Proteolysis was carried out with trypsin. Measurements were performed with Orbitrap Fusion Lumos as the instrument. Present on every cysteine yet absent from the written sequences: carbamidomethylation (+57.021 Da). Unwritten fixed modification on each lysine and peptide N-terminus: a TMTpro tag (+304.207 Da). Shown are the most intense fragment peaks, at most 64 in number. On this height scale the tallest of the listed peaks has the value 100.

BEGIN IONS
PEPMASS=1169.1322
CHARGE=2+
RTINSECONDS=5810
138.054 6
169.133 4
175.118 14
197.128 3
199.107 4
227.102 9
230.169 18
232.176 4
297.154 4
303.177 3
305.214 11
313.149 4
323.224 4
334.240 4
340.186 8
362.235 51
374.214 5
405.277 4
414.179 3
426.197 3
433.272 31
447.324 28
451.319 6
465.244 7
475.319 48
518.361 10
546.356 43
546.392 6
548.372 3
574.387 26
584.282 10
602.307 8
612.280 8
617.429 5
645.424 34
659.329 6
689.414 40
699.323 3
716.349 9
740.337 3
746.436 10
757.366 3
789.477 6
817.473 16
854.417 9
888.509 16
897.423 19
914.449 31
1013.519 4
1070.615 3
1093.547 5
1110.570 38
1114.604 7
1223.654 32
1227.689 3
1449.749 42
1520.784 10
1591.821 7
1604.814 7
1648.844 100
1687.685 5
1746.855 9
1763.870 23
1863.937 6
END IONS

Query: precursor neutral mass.
2336.250 Da. Working: subtract the proton mass 1.00728 from the m/z, then multiply by 2.

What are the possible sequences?
GIVN[Deamidated]GAAPELPVPTGGPMAGAR (prob. 99%)

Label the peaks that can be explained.
y18: 1648.844
b1: 362.235
b2: 475.319
y15: 1449.749
b4: 689.414
y12: 1110.570
y13: 1223.654
y10: 914.449
a2: 447.324
b3: 574.387
y19: 1763.870
y10-NH3: 897.423
b7: 888.509
b6: 817.473
y1: 175.118
tag ion: 305.214
y16: 1520.784
b5: 746.436
int(PE): 227.102
y8: 716.349
y19-NH3: 1746.855
y6: 602.307
int(PEL): 340.186
b9: 1114.604
y17: 1591.821
a3: 546.392
a6: 789.477
y7: 659.329
y12-NH3: 1093.547
y4: 374.214
int(PTGG): 313.149
y11: 1013.519
a1: 334.240
int(GAAP): 297.154
int(PV-CO): 169.133
int(PT): 199.107
y8-NH3: 699.323
y3: 303.177
b10: 1227.689
int(PV): 197.128

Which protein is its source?
V-type proton ATPase subunit B, brain isoform (Atp6v1b2, P62814), residues 8 to 29.

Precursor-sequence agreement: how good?
Against the calculated m/z of 1169.1314, the error is +0.7 ppm.

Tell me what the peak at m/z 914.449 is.
Peak at m/z 914.449, assigned y10: the last 10 residues (PTGGPMAGAR), charge 1+.